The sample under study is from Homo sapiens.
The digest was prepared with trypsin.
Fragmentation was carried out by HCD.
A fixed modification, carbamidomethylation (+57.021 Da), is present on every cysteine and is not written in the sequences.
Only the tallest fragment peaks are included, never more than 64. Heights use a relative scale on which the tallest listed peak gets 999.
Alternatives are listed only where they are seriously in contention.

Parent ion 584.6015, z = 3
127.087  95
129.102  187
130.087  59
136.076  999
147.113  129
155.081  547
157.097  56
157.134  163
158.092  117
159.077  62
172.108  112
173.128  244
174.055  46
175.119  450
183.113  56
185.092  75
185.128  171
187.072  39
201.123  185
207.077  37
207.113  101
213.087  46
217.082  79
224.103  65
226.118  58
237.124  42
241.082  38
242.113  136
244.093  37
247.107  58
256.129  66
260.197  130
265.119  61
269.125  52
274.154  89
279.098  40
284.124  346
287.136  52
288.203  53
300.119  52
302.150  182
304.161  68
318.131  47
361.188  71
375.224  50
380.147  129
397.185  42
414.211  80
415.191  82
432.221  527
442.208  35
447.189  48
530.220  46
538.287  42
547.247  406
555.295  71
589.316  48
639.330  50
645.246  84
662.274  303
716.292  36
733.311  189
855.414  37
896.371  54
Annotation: 175.119 (y1); 304.161 (y2); 432.221 (y3); 547.247 (y4); 662.274 (y5); 733.311 (y6); 896.371 (y7); 185.128 (b2); 158.092 (y1-NH3); 287.136 (y2-NH3); 414.211 (y3-H2O); 415.191 (y3-NH3); 530.220 (y4-NH3); 265.119 (y4-H2O 2+); 645.246 (y5-NH3); 555.295 (b6-H2O); 157.134 (a2); 127.087 (PG-CO internal); 155.081 (PG internal); 157.097 (SP-CO internal); 159.077 (AS internal); 185.092 (SP internal); 187.072 (GE internal); 224.103 (SPG-H2O internal); 242.113 (SPG internal); 244.093 (DQ internal); 256.129 (ASP internal); 284.124 (PGE internal); 302.150 (PGF internal); 447.189 (PGEY internal); 136.076 (imm. Y)
Peptide candidates: {"LASPGFPGEYAN[Deamidated]DQER": "99%"}
Calculated monoisotopic mass: 1750.7798 Da | Intensity explained: 70% | Species: Homo sapiens | Measured neutral mass: 1750.783 Da | Residues the ladder does not order: L1-A2, S3-E9